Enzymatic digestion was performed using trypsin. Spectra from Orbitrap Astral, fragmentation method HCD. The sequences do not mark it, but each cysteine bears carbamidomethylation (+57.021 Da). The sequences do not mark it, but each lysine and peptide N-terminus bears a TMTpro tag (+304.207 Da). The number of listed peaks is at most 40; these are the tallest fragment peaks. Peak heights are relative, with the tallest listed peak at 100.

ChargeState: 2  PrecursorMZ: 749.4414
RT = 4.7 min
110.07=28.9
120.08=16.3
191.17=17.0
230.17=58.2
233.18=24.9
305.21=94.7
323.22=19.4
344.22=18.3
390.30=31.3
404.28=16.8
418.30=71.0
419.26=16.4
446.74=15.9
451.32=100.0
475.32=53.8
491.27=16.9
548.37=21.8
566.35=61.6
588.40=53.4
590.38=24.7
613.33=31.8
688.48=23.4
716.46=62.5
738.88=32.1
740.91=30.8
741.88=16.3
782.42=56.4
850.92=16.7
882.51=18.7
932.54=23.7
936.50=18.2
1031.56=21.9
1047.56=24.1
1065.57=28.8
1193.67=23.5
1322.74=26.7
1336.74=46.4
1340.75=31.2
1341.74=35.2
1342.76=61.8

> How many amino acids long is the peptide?
Residue count: 8.

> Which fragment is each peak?
451.32 (y1 +K), 566.35 (y2 +D), 782.42 (y4 +TD), 418.30 (b1 +L), 475.32 (b2 +G), 588.40 (b3 +I), 716.46 (b4 +Q), 932.54 (b6 +TD), 1047.56 (b7 +D), 446.74 (y5-H2O 2+), 390.30 (a1), 305.21 (tag ion)

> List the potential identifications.
- LGIQTDDK | very high